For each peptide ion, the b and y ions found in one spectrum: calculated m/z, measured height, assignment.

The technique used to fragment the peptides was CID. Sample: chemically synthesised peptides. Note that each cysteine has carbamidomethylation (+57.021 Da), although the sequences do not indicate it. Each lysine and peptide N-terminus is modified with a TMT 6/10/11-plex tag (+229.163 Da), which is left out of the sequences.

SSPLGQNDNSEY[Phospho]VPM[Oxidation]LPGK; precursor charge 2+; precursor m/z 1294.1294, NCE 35
(376.276, 5) [y1]; (404.234, 1) [b2]; (433.297, 3) [y2];
(530.350, 60) [y3]; (614.371, 8) [b4]; (643.434, 18) [y4];
(671.393, 3) [b5]; (790.469, 2) [y5]; (799.451, 7) [b6];
(887.522, 100) [y6]; (894.907, 2) [y13(2+)]; (913.494, 6) [b7];
(958.937, 2) [y14(2+)]; (986.591, 13) [y7]; (987.448, 6) [y15(2+)];
(1028.521, 54) [b8]; (1043.990, 2) [y16(2+)]; (1092.516, 2) [y17(2+)];
(1136.032, 5) [y18(2+)]; (1142.564, 11) [b9]; (1229.620, 37) [y8];
(1358.663, 11) [y9]; (1445.695, 4) [y10]; (1559.738, 23) [y11];
(1601.668, 15) [b12]; (1674.765, 2) [y12]; (1700.737, 75) [b13];
(1788.808, 2) [y13]; (1944.825, 6) [b15]; (1973.888, 4) [y15]

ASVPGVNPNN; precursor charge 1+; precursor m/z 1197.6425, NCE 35
(344.156, 2) [y3]; (388.239, 10) [b2]; (458.199, 3) [y4];
(487.308, 43) [b3]; (584.361, 2) [b4]; (641.382, 14) [b5];
(711.342, 100) [y7]; (740.450, 50) [b6]; (810.410, 8) [y8];
(854.493, 90) [b7]; (897.442, 3) [y9]; (951.546, 4) [b8];
(1065.589, 22) [b9]

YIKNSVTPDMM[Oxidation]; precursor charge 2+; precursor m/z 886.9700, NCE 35
(297.094, 2) [y2]; (393.234, 2) [b1]; (506.318, 2) [b2];
(509.173, 12) [y4]; (532.829, 5) [b5(2+)]; (582.363, 12) [b6(2+)];
(610.221, 5) [y5]; (632.887, 35) [b7(2+)]; (738.927, 100) [b9(2+)];
(796.322, 1) [y7]; (804.447, 30) [b10(2+)]; (863.576, 3) [b3];
(977.618, 3) [b4]; (1064.651, 3) [b5]; (1163.719, 12) [b6];
(1264.767, 27) [b7]; (1267.622, 1) [y9]; (1380.706, 1) [y10];
(1476.846, 1) [b9]

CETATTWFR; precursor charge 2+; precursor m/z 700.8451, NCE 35
(305.161, 5) [y4(2+)]; (322.187, 2) [y2]; (390.201, 12) [b1];
(391.203, 2) [y6(2+)]; (506.248, 3) [y8(2+)]; (508.267, 6) [y3];
(519.243, 21) [b2]; (609.314, 12) [y4]; (620.291, 15) [b3];
(691.328, 100) [b4]; (710.362, 6) [y5]; (781.399, 11) [y6];
(792.376, 18) [b5]; (882.447, 35) [y7]; (893.424, 27) [b6];
(1011.489, 15) [y8]; (1079.503, 11) [b7]; (1226.571, 20) [b8]